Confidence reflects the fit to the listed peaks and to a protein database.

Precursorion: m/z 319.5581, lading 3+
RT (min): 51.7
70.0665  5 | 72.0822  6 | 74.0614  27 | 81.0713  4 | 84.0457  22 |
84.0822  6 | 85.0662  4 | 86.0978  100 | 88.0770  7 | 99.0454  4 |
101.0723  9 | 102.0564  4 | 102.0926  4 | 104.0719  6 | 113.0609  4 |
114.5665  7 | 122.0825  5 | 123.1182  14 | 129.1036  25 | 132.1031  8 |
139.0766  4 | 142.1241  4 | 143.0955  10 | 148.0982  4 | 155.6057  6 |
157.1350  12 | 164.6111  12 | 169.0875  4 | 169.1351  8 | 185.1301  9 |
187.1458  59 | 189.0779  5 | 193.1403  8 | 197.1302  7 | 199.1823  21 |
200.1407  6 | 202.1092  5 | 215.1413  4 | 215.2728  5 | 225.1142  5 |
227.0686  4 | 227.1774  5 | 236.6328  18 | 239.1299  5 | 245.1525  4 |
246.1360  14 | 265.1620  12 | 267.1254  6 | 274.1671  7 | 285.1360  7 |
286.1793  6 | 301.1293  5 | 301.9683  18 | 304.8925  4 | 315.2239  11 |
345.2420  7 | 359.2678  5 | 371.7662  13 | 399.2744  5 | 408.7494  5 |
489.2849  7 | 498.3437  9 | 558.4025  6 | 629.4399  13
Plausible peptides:
  TIIAAKKVL (very high)
Calculated mass: 955.6430 Da
Precursor mass error: +9.9 ppm
Explained intensity: 41%
Bonds covered: 5 of 8
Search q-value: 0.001
Protein match: Bifunctional methylenetetrahydrofolate dehydrogenase/cyclohydrolase, mitochondrial (MTHFD2, P13995)
Organism: Homo sapiens
Stretches of unproven order: T1-I2, A5-K6, K7-V8
Annotation: y1 +L at 132.1031; y3 +KV at 359.2678; y5 +AK at 558.4025; y6 +A at 629.4399; y6^2 at 315.2239; y7^2 +I at 371.7662; b2 +TI at 215.1413; b2-18 at 197.1302; a1 at 74.0614; a2 at 187.1458; int AAKK at 399.2744; V immonium at 72.0822; K-17 immonium at 84.0822; L/I immonium at 86.0978

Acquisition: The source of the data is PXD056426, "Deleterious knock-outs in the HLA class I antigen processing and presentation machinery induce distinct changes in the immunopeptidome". Sample species: Homo sapiens. The sample: strain: HAP1; material: cultured cells; extract: HLA class I immunopeptides (W6/32 immunoprecipitation). Peptides analyzed as is, no protease digest. Setup: Q Exactive HF, HCD.